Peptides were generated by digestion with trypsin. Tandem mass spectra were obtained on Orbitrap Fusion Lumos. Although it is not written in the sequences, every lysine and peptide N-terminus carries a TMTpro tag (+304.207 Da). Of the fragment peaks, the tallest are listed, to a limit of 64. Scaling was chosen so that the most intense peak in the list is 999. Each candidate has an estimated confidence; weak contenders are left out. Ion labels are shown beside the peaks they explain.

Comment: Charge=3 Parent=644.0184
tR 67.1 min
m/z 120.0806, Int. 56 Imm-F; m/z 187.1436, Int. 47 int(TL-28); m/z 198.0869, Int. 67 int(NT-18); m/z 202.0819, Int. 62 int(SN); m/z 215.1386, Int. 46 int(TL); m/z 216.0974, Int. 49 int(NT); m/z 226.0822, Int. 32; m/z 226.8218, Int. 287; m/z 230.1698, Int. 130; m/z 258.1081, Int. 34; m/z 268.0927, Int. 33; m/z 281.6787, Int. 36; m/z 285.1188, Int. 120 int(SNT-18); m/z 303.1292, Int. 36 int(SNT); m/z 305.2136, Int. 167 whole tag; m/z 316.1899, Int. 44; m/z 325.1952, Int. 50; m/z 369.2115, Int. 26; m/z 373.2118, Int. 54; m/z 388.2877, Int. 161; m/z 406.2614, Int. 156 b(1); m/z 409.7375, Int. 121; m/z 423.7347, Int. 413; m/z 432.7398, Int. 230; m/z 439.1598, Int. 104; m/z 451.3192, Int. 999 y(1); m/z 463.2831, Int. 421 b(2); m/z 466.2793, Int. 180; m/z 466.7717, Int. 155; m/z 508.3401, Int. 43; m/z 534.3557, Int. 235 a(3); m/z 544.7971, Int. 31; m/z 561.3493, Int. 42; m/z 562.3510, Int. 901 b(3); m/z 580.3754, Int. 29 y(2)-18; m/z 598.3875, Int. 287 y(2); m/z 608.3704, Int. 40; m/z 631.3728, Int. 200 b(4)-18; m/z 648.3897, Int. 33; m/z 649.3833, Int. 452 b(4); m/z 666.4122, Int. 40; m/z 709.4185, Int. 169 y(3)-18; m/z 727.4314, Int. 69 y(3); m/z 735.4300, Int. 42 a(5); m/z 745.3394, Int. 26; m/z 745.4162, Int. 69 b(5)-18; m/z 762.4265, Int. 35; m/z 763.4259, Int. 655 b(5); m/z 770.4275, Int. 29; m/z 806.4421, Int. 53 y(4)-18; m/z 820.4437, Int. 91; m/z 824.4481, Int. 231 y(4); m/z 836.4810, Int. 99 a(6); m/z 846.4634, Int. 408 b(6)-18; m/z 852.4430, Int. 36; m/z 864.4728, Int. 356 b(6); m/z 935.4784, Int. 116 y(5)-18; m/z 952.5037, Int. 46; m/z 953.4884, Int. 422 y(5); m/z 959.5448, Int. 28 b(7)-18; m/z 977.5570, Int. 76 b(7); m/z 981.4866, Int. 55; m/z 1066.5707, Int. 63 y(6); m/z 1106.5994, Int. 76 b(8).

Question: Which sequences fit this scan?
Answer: TGVSNTLEN(-17.03)EFK
Estimated probability: 90%

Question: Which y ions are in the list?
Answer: y1, y2, y3, y4, y5 and y6.

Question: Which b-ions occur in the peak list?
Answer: b1, b2, b3, b4, b5, b6, b7 and b8.

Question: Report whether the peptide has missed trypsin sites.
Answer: Missed cleavages: none.